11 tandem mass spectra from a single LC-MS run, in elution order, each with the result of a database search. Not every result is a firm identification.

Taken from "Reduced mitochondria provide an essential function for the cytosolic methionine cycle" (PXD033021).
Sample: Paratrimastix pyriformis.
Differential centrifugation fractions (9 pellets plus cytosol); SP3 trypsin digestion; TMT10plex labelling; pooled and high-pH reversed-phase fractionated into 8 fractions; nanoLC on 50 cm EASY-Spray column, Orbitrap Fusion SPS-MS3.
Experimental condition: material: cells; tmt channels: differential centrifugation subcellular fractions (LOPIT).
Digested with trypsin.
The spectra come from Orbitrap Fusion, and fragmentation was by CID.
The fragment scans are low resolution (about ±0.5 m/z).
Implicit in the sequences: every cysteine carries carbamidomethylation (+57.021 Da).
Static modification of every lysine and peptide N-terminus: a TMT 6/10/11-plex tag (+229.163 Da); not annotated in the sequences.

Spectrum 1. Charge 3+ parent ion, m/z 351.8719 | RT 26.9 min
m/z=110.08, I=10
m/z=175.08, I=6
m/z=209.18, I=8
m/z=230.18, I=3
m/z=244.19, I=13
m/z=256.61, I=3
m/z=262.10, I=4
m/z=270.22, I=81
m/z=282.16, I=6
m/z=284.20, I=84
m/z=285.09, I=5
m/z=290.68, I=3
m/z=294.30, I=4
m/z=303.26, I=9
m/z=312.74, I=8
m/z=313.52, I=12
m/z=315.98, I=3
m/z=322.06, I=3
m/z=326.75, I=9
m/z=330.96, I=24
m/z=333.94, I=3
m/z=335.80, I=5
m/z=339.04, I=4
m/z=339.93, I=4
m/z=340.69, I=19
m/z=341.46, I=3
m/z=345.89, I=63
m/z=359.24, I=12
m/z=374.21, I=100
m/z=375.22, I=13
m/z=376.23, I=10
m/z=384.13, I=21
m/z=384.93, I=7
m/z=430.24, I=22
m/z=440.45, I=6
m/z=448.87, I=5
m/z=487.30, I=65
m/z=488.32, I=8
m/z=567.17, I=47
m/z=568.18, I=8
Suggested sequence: EAHIAQR - firm
Calculated monoisotopic mass: 1052.5930 Da | Precursor error: +0.8 ppm | Measured neutral mass: 1052.594 Da
Annotation: 175.08 (y1) | 303.26 (y2) | 374.21 (y3) | 487.30 (y4) | 244.19 (y4++) | 312.74 (y5++) | 209.18 (y5+++) | 359.24 (b1) | 430.24 (b2) | 567.17 (b3) | 284.20 (b3++) | 340.69 (b4++) | 440.45 (b6++) | 345.89 (precursor-H2O+++) | 110.08 (immonium H) | 375.22 (y3 13C) | 488.32 (y4 13C) | 568.18 (b3 13C)

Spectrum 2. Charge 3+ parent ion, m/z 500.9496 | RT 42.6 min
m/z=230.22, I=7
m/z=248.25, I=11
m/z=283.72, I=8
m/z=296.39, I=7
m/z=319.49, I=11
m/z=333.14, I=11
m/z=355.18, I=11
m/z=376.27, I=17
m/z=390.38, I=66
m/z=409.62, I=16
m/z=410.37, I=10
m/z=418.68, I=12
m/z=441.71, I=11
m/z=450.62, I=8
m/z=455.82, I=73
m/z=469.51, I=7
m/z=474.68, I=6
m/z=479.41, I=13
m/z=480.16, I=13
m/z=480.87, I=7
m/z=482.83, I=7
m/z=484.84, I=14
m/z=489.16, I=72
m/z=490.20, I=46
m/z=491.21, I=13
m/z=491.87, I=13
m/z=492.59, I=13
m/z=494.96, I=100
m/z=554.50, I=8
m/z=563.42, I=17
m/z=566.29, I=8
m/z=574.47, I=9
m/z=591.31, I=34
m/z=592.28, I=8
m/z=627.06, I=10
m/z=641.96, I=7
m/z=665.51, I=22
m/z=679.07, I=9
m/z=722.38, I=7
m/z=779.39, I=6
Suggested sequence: HGAAVNMTNK - firm
Calculated monoisotopic mass: 1499.8284 Da | Precursor error: -1.0 ppm | Measured neutral mass: 1499.827 Da
Annotation: 376.27 (y1) | 591.31 (y3) | 296.39 (y3++) | 722.38 (y4) | 418.68 (y5++) | 248.25 (b3++) | 566.29 (b4) | 283.72 (b4++) | 665.51 (b5) | 333.14 (b5++) | 779.39 (b6) | 390.38 (b6++) | 455.82 (b7++) | 563.42 (b9++) | 592.28 (y3 13C)

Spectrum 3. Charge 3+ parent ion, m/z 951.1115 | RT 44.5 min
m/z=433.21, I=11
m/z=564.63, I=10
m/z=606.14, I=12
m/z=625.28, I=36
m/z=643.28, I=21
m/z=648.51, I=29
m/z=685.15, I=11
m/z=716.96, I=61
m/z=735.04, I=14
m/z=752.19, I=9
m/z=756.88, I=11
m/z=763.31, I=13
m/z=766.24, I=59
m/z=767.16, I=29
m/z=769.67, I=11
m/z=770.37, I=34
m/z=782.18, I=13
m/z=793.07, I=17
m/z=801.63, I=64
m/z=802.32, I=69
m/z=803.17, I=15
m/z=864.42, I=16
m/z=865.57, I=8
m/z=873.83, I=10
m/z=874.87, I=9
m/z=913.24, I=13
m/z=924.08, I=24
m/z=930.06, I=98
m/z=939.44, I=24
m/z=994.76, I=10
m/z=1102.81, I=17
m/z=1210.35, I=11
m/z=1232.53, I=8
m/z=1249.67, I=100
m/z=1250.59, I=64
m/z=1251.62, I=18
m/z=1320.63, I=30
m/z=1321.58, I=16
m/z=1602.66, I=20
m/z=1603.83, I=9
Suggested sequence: TGQEHCQGTGM[Oxidation]VAPCQTDSQGK - firm
Calculated monoisotopic mass: 2850.3101 Da | Precursor error: +0.9 ppm | Measured neutral mass: 2850.313 Da
Annotation: 433.21 (y2) | 648.51 (y4) | 763.31 (y5) | 864.42 (y6) | 1249.67 (y9) | 625.28 (y9++) | 1320.63 (y10) | 782.18 (b5) | 564.63 (b8++) | 643.28 (b10++) | 716.96 (b11++) | 766.24 (b12++) | 1602.66 (b13) | 802.32 (b13++) | 930.06 (b15++) | 994.76 (b16++) | 1102.81 (b18++) | 793.07 (b13-H2O++) | 1210.35 (b20++ or b9-H2O) | 1232.53 (y20++ or y9-NH3) | 865.57 (y6 13C) | 1250.59 (y9 13C) | 1321.58 (y10 13C) | 1603.83 (b13 13C)

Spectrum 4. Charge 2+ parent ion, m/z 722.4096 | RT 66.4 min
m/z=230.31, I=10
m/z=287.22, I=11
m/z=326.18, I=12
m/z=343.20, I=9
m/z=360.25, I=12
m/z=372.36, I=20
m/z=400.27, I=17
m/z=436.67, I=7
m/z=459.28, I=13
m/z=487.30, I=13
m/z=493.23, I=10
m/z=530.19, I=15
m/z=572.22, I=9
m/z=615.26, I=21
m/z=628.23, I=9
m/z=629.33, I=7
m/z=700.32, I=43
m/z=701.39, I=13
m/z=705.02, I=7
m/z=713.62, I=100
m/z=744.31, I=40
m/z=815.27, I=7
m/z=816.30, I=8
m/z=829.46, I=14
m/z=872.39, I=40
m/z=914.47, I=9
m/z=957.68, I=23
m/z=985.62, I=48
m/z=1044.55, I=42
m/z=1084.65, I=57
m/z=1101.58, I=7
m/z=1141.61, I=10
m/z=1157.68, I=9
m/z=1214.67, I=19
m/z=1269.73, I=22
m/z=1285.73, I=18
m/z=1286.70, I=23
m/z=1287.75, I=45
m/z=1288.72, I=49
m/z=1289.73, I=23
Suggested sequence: GLSQEQLVGQR - firm
Calculated monoisotopic mass: 1442.8044 Da | Precursor error: +0.1 ppm | Measured neutral mass: 1442.805 Da
Annotation: 360.25 (y3) | 572.22 (y5) | 700.32 (y6) | 829.46 (y7) | 1044.55 (y9) | 1157.68 (y10) | 287.22 (b1) | 400.27 (b2) | 487.30 (b3) | 615.26 (b4) | 744.31 (b5) | 872.39 (b6) | 985.62 (b7) | 1084.65 (b8) | 1141.61 (b9) | 1269.73 (b10) | 343.20 (y3-NH3) | 372.36 (a2) | 459.28 (y4 or a3) | 713.62 (precursor-H2O++) | 701.39 (y6 13C)

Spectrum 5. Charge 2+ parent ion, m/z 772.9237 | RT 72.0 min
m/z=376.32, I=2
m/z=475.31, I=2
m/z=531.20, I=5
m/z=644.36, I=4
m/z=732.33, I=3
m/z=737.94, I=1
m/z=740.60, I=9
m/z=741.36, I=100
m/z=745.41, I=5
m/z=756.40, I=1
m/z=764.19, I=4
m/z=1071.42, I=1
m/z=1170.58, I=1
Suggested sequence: TASFSM[Oxidation]AEVK - tentative
Measured neutral mass: 1543.833 Da
Annotation: 376.32 (y1) | 475.31 (y2) | 764.19 (precursor-H2O++)

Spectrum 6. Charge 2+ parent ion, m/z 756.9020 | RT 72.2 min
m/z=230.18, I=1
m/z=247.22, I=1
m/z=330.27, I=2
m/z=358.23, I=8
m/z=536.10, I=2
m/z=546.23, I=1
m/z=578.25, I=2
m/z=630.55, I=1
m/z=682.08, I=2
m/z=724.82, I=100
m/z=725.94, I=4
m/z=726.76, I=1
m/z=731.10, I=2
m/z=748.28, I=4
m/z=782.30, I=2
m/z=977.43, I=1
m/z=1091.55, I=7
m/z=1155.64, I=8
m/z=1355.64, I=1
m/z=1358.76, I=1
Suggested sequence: QPM[Oxidation]EFVCK - good
Calculated monoisotopic mass: 1511.7882 Da | Precursor error: +0.8 ppm | Measured neutral mass: 1511.789 Da
Annotation: 536.10 (y2) | 1155.64 (y7) | 977.43 (b6) | 330.27 (a1)

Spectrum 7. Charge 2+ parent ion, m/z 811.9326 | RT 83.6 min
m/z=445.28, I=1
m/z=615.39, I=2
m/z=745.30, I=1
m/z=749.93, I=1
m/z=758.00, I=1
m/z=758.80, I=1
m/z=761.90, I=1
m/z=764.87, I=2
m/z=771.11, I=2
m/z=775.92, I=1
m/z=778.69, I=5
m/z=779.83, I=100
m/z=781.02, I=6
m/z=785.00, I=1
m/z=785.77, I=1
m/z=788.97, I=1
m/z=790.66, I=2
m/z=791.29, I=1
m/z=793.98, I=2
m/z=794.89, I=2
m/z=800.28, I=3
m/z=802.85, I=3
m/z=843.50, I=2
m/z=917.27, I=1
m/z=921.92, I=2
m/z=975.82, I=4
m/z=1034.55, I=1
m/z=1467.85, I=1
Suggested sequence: SQAVM[Oxidation]LSNVMAAR - tentative; SQAVMLSNVM[Oxidation]AAR - speculative
Measured neutral mass: 1621.851 Da
Annotation for the leading candidate: 802.85 (precursor-H2O++)

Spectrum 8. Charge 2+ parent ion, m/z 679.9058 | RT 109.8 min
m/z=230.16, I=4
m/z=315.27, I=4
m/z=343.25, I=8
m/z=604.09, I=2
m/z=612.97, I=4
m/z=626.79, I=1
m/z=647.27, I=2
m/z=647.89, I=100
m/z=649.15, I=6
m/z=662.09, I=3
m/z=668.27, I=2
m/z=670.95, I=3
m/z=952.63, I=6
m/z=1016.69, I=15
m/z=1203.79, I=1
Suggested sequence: LPSALVNM[Oxidation]LR - tentative
Measured neutral mass: 1357.797 Da
Annotation: 647.89 (y5) | 1016.69 (y9) | 343.25 (b1) | 315.27 (a1) | 670.95 (precursor-H2O++)

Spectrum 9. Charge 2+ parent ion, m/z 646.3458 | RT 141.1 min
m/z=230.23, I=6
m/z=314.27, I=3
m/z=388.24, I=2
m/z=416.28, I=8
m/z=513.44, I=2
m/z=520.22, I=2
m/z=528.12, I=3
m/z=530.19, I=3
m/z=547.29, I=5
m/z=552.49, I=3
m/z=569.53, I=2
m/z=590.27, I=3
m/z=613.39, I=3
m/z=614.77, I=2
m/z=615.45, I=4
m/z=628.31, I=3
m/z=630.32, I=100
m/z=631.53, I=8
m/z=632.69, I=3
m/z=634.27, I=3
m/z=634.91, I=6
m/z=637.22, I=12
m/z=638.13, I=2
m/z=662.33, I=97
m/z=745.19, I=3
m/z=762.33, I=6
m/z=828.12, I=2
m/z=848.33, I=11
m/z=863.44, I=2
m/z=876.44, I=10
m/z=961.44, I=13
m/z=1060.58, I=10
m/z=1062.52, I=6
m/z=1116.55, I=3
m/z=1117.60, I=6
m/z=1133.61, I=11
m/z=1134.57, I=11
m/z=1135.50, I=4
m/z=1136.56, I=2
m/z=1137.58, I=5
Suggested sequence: WMDWLVGR - firm
Calculated monoisotopic mass: 1290.6746 Da | Precursor error: +1.9 ppm | Measured neutral mass: 1290.677 Da
Annotation: 630.32 (y5) | 876.44 (y7) | 416.28 (b1) | 547.29 (b2) | 662.33 (b3) | 848.33 (b4) | 961.44 (b5) | 1060.58 (b6) | 1117.60 (b7) | 314.27 (y3-NH3) | 613.39 (y5-NH3) | 388.24 (a1) | 634.27 (a3) | 637.22 (precursor-H2O++)

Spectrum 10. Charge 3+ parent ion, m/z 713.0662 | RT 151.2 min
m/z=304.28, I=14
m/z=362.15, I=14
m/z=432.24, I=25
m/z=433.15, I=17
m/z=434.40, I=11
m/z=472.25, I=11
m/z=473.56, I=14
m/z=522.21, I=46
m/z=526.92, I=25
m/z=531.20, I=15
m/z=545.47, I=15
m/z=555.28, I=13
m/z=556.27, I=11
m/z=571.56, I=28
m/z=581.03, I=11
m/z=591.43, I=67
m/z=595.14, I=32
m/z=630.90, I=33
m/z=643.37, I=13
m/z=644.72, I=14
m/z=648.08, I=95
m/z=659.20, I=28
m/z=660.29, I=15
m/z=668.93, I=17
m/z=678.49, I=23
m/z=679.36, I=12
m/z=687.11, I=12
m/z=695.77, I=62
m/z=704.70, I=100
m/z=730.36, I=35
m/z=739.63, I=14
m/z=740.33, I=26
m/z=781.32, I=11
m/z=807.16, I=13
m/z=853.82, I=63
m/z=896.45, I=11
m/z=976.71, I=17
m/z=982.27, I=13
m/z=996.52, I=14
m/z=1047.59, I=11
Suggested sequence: IGGPEQGLAELLAQVQER - good
Calculated monoisotopic mass: 2136.1742 Da | Precursor error: +1.2 ppm | Measured neutral mass: 2136.177 Da
Annotation: 304.28 (y2) | 432.24 (y3) | 531.20 (y4) | 659.20 (y5) | 730.36 (y6) | 526.92 (b9++) | 591.43 (b10++) | 648.08 (b11++) | 704.70 (b12++) | 740.33 (b13++) | 853.82 (b15++) | 982.27 (b17++) | 695.77 (b12-H2O++) | 660.29 (y5 13C)

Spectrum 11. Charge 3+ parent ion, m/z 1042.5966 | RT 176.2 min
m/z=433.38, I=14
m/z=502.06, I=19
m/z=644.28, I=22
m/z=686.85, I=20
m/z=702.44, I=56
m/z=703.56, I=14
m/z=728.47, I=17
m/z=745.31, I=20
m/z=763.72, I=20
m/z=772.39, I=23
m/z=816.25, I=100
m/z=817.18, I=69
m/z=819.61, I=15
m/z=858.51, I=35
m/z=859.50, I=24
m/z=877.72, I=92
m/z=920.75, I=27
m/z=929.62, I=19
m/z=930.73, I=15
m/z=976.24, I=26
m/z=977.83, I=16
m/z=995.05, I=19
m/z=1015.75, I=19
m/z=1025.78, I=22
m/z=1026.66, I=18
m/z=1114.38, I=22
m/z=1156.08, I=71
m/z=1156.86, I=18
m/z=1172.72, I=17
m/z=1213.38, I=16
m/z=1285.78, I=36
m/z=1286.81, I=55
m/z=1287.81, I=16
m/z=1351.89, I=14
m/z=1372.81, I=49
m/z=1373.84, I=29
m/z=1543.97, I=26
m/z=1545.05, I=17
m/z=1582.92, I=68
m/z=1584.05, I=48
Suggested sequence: AIVTMIGEQLSPIPFQEIINPATGK - good
Calculated monoisotopic mass: 3124.7612 Da | Precursor error: +2.2 ppm | Measured neutral mass: 3124.768 Da
Annotation: 433.38 (y2) | 702.44 (y5) | 929.62 (y7) | 1543.97 (y12) | 772.39 (y12++) | 877.72 (y14++) | 977.83 (y16++) | 745.31 (b5) | 858.51 (b6) | 1172.72 (b9) | 1285.78 (b10) | 1372.81 (b11) | 686.85 (b11++) | 1582.92 (b13) | 1156.08 (b19++) | 728.47 (b5-NH3) | 703.56 (y5 13C) | 859.50 (b6 13C) | 1373.84 (b11 13C) | 1545.05 (y12 13C) | 1584.05 (b13 13C)